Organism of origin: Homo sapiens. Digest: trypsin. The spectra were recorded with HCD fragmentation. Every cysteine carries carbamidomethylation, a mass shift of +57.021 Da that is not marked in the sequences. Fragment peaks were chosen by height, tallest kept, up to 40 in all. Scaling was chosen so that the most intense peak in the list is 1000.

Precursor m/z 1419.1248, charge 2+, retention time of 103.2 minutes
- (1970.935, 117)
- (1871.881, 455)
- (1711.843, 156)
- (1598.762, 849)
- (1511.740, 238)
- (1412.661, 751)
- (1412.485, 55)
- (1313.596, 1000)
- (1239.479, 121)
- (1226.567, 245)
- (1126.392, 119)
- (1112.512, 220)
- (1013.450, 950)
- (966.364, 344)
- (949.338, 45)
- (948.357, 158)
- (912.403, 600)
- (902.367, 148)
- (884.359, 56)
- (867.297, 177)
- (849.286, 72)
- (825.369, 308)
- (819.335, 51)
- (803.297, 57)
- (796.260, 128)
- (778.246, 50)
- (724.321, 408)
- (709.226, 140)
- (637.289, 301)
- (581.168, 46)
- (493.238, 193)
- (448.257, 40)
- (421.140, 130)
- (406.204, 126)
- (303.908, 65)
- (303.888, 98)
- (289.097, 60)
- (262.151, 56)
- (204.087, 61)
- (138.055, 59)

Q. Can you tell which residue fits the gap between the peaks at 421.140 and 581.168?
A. Spacing 160.028 -> cysteine (C) with carbamidomethylation, residue mass 160.031.

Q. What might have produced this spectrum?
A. M[+15.9949]SGECQSAVCISVVSNVTSTSGSSGSSR (near certain)

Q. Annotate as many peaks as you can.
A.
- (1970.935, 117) y20
- (1871.881, 455) y19
- (1711.843, 156) y18
- (1598.762, 849) y17
- (1511.740, 238) y16
- (1412.661, 751) y15
- (1412.485, 55) ?
- (1313.596, 1000) y14
- (1239.479, 121) b11
- (1226.567, 245) y13
- (1126.392, 119) b10
- (1112.512, 220) y12
- (1013.450, 950) y11
- (966.364, 344) b9
- (949.338, 45) b9-NH3
- (948.357, 158) b9-H2O
- (912.403, 600) y10
- (902.367, 148) b9-CH4SO
- (884.359, 56) ?
- (867.297, 177) b8
- (849.286, 72) b8-H2O
- (825.369, 308) y9
- (819.335, 51) ?
- (803.297, 57) b8-CH4SO
- (796.260, 128) b7
- (778.246, 50) b7-H2O
- (724.321, 408) y8
- (709.226, 140) b6
- (637.289, 301) y7
- (581.168, 46) b5
- (493.238, 193) y5
- (448.257, 40) ?
- (421.140, 130) b4
- (406.204, 126) y4
- (303.908, 65) ?
- (303.888, 98) ?
- (289.097, 60) int(CQ)
- (262.151, 56) y2
- (204.087, 61) ?
- (138.055, 59) ?

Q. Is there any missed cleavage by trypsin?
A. The peptide contains none.